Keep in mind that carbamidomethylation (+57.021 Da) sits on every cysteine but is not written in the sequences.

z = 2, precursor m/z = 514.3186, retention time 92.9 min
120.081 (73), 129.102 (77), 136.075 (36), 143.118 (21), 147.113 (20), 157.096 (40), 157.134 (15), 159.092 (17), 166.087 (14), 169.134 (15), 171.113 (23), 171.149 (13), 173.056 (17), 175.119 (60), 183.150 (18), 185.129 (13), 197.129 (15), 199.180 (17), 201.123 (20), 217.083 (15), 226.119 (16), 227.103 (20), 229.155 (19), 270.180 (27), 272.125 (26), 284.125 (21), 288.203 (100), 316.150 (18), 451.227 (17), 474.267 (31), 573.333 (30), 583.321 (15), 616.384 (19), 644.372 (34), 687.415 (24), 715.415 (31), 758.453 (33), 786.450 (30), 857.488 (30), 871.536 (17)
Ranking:
1) (+43.01)-ILAASLLQR [85%]
PTMs: carbamylation on the N-terminus
Elemental formula: C45H82N14O13
Error: +4.0 ppm
Protein match: Endoplasmic reticulum-Golgi intermediate compartment protein (SEUCBS140593_006470, A0ABP0C5M4)
Protein positions: 120-128
Residues whose order the peaks leave open: S5-Q8
Marked peaks:
175.119 → y1
616.384 → y5
687.415 → y6
758.453 → y7
871.536 → y8
157.096 → b1
270.180 → b2
129.102 → a1

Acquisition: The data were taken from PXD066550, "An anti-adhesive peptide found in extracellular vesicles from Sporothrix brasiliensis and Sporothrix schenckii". Material from Sporothrix sp. was analysed. EVs lyophilized, bead-lysed in 8 M urea, reduced (DTT), alkylated (iodoacetamide), trypsin-digested, stage-tip desalted; nanoLC C18 90-min gradient on Orbitrap Exploris 480, DDA with HCD. enzyme=trypsin. Instrument = Orbitrap Exploris 480; fragmentation = HCD.